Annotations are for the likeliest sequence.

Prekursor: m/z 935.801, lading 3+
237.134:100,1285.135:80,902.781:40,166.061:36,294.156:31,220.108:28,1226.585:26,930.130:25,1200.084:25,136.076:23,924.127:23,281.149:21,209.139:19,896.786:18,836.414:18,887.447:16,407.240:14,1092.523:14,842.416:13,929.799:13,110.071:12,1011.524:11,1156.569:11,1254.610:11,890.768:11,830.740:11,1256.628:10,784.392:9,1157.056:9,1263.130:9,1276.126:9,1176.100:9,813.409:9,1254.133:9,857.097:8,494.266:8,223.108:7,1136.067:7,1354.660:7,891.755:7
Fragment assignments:
281.149 y2
1226.585 y12
1354.660 y13
1092.523 y22++
1156.569 y23++
1200.084 y24++
1256.628 y25++
1285.135 y26++
857.097 y26+++
902.781 y27+++
237.134 b2
294.156 b3
407.240 b4
494.266 b5
1011.524 b20++
1176.100 b24++
1263.130 b26++
1276.126 y26-H2O++
1254.133 b26-H2O++
1254.610 b26-NH3++
209.139 a2
929.799 parent-H2O+++
930.130 parent-NH3+++
110.071 H immonium
136.076 Y immonium
Likeliest peptide: VHGLSKEQASASGAQKGRTQGGSQSSYV, fairly high
Modifications: none | Chemical formula: C115H189N39O43 | Monoisotopic mass: 2804.3801 Da | Explained intensity: 71% | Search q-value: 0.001 | Protein match: Semenogelin-2 (SEMG2, Q02383) | Position in protein: 168-195 | Precursor neutral mass: 2804.381 Da

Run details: Material from Homo sapiens was analysed. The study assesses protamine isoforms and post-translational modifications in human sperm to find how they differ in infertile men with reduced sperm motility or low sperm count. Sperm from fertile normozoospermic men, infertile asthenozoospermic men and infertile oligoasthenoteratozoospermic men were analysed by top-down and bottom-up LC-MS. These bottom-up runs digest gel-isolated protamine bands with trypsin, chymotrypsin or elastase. Conditions of this sample: material: sperm; extract: acid-extracted protamines, gel bands of protamine 1 and 2. The sample was digested using chymotrypsin. Instrument used: Orbitrap Fusion Lumos.